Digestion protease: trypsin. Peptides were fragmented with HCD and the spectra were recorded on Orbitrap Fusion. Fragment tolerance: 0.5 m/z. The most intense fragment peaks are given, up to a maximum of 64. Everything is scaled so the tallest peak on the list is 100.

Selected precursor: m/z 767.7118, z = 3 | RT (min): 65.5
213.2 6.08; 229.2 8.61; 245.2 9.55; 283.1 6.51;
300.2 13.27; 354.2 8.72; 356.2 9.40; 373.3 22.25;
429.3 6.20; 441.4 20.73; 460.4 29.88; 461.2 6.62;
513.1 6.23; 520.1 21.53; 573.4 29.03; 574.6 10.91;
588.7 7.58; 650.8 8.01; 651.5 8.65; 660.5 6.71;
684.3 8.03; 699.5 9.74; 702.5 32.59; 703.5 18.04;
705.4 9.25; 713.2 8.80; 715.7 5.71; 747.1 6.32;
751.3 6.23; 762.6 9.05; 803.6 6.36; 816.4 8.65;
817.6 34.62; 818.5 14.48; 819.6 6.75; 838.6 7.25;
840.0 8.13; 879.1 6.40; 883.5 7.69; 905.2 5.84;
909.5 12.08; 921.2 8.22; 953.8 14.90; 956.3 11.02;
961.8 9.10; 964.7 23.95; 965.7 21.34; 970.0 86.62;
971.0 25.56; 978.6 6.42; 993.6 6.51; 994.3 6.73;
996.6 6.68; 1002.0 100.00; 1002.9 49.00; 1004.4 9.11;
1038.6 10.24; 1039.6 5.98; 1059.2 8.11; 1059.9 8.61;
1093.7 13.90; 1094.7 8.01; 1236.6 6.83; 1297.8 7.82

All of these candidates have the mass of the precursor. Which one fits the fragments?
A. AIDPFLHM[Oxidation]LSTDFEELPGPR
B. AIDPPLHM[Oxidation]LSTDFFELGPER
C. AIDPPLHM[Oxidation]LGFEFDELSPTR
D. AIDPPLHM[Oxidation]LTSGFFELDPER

Answer: C, AIDPPLHM[Oxidation]LGFEFDELSPTR.

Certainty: 0.98
Fragment assignments:
817.6: y7
702.5: y6
460.4: y4
573.4: y5
964.7: y8
373.3: y3
703.5: y6 iso1
818.5: y7 iso1
1093.7: y9
300.2: b3
956.3: b17-18^2
574.6: y5 iso1
356.2: y3-17
1059.2: y18^2
1094.7: y9 iso1
1297.8: y11
660.5: b12-18^2
461.2: y4 iso1